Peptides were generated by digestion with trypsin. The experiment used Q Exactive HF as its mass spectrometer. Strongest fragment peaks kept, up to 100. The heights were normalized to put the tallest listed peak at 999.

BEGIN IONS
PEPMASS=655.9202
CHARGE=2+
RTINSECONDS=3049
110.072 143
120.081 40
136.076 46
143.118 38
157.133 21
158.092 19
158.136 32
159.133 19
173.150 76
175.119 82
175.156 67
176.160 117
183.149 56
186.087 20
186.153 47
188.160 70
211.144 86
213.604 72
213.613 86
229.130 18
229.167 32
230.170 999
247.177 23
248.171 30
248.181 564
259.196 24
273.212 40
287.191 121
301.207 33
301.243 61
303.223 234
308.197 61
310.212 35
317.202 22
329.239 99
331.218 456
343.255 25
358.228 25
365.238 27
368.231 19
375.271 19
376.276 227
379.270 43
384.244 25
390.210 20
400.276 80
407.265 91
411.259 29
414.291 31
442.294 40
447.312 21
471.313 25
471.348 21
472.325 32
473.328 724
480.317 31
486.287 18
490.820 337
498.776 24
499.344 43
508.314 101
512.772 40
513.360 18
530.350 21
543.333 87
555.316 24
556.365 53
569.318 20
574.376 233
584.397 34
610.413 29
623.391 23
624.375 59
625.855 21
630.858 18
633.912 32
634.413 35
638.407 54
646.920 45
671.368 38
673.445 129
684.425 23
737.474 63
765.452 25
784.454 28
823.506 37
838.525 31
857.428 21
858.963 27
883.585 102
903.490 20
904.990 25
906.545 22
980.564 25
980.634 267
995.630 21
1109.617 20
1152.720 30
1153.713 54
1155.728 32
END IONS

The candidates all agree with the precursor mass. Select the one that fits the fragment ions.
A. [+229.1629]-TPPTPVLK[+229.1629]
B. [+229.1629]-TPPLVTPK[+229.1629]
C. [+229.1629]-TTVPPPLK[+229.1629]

Selected: B, [+229.1629]-TPPLVTPK[+229.1629]. A count of matched b and y ions gives 7 for A, 12 for B and 4 for C.

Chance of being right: 99%
Fragment matches: 230.170: cleaved tag | 303.223: a1 | 308.197: internal PPL | 310.212: internal PLV | 331.218: b1 | 376.276: y1 | 400.276: a2 | 407.265: internal PPLV | 411.259: internal PLVT | 442.294: y6²⁺ | 473.328: y2 | 490.820: y7²⁺ | 508.314: internal PPLVT | 556.365: y3-H2O | 574.376: y3 | 610.413: a4 | 638.407: b4 | 646.920: prec-H2O²⁺ | 673.445: y4 | 737.474: b5 | 838.525: b6 | 883.585: y6 | 980.634: y7